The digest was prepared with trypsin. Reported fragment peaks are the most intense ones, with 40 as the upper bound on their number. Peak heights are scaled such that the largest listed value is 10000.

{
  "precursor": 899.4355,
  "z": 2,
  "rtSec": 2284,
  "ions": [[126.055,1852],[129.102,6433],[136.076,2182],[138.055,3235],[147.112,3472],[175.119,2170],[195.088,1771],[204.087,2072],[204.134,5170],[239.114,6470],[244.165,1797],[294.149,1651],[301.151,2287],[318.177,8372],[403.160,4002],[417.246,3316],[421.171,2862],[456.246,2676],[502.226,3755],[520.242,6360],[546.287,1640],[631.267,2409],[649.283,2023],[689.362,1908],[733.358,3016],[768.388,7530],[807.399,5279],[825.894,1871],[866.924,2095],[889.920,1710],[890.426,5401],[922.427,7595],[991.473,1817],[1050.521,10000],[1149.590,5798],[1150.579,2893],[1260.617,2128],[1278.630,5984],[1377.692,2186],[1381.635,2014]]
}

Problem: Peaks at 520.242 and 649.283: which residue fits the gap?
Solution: Taking the difference yields 129.041, in agreement with glutamate (E), residue mass 129.043.

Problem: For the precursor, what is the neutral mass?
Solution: Subtract 1.00728 from the m/z and multiply the result by 2: 1796.856 Da.

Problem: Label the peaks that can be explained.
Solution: y1 147.112; y2 204.134; y3 318.177; y4 417.246; y5 546.287; y8 807.399; y9 922.427; y10 1050.521; y11 1149.590; y12 1278.630; y13 1377.692; y15++ 768.388; y16++ 825.894; b4 421.171; b5 520.242; b6 649.283; b9 991.473; b13 1381.635; y1-H2O 129.102; y3-NH3 301.151; y7-NH3 733.358; y12-H2O 1260.617; b4-H2O 403.160; b5-H2O 502.226; b6-H2O 631.267; precursor-H2O++ 890.426

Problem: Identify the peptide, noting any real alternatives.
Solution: FDGTVEVKDGGFEVNGK
Certainty: 0.99

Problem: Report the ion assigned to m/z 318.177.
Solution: The m/z 318.177 peak is y3, meaning the last 3 residues (NGK), charge 1+.

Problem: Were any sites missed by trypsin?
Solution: 1 missed, following K8.